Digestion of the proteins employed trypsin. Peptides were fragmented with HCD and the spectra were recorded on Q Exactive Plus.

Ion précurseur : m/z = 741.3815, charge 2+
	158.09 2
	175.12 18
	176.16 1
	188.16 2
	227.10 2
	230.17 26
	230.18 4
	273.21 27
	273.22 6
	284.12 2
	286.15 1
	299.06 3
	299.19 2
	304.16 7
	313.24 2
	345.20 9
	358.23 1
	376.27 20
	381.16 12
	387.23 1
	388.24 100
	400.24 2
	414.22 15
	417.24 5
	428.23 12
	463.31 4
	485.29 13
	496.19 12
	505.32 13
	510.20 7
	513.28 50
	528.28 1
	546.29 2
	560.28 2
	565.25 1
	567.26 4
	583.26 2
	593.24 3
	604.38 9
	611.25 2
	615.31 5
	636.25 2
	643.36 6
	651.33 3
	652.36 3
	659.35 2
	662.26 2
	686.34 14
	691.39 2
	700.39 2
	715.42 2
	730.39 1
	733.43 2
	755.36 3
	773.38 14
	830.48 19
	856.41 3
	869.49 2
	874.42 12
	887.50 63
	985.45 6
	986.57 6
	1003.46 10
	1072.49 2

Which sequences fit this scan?
(+229.16)-DC(+47.98)VGPEVEK(+229.16)
Confidence in the match: 90%

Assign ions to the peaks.
230.17 [intact tag], 284.12 [int GPE], 345.20 [b1], 376.27 [y1], 496.19 [b2], 505.32 [y2], 560.28 [y8-H2O++], 567.26 [a3], 604.38 [y3], 715.42 [y4-H2O], 733.43 [y4], 830.48 [y5], 869.49 [y6-H2O], 887.50 [y6], 986.57 [y7]

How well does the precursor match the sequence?
Calculated m/z 741.3815 implies an error of 0.0 ppm.

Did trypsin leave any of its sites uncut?
None were missed.